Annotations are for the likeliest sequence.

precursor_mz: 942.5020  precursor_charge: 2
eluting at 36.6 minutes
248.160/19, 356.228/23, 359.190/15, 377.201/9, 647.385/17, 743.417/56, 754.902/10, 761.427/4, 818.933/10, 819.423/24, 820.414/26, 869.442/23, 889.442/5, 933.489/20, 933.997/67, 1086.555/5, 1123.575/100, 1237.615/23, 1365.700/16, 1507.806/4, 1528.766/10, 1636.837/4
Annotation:
y2 +TK 248.160
y3 +E 377.201
y10 1123.575
y11 +N 1237.615
y12 +K 1365.700
y13 +Y 1528.766
b3 +VKQ 356.228
b5 +YK 647.385
b6 +N 761.427
b13 1507.806
b14 +E 1636.837
b14^2+ 818.933
b15^2+ +T 869.442
y3-18 359.190
y14-17^2+ 820.414
b6-18 743.417
p-18^2+ 933.489
p-17^2+ 933.997
Possible sequences: {"VKQYKNPHNGEVIETK": "90%"}
Modified residues: none; Formula: C83H134N24O26; Precursor mass error: -0.4 ppm; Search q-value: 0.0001; Precursor neutral mass: 1882.989 Da

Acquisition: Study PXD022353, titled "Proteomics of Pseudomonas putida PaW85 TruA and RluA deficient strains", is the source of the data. The analysed material came from Pseudomonas putida KT2440. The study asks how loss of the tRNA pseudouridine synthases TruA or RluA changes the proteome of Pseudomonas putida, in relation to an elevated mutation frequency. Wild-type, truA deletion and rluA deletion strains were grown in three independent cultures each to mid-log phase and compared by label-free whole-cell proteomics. Enzymatic digestion was performed using trypsin. Note that the instrument was LTQ Orbitrap XL.